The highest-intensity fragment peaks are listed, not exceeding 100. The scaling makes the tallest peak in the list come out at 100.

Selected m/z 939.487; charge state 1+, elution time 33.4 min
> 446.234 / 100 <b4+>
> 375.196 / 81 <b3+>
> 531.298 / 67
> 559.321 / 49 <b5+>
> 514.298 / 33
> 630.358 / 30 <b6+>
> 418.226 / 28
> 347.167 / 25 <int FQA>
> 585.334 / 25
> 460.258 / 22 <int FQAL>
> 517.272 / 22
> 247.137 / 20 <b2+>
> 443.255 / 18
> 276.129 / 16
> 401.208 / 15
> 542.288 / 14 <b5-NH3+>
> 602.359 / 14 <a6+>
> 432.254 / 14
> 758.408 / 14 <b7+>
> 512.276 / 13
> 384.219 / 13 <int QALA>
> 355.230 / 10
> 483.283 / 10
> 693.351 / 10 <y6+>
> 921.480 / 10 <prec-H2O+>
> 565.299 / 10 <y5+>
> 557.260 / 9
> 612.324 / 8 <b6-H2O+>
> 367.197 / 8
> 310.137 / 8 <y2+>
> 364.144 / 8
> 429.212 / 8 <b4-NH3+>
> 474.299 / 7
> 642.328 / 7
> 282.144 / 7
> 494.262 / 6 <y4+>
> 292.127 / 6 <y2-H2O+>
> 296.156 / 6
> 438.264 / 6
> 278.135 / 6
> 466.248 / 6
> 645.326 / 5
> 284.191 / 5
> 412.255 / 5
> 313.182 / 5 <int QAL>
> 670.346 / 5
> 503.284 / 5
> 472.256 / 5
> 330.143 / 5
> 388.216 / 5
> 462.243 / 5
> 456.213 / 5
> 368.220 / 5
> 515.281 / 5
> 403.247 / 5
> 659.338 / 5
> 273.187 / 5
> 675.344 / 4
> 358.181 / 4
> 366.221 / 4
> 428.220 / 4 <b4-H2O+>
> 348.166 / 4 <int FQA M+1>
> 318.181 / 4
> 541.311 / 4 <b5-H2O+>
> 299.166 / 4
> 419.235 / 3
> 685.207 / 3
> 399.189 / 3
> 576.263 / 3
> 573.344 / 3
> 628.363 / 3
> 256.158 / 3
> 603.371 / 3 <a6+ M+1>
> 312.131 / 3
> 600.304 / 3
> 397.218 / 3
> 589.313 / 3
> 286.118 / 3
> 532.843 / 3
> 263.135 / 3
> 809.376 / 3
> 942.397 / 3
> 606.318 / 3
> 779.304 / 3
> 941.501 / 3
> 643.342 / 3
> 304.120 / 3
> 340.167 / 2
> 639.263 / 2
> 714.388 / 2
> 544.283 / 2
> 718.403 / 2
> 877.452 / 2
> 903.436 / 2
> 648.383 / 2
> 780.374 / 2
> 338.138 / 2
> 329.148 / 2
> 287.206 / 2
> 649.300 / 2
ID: VFQALAQY (prob. 99%)
Modified residues: none
Formula: C45H66N10O12
Intensity explained: 47%
Bonds covered: 6 of 7
Neutral mass: 938.480 Da
Stretches of unproven order: V1-F2

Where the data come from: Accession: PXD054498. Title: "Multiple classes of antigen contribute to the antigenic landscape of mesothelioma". Sample species: Homo sapiens. Recorded for this sample: material: pleural effusion cells; clinical group: epithelioid malignant pleural mesothelioma; extract: HLA class I peptides (W6/32 immunoprecipitation). Protease treatment was omitted before the peptides were measured. Data acquired on Bruker Daltonics timsTOF series.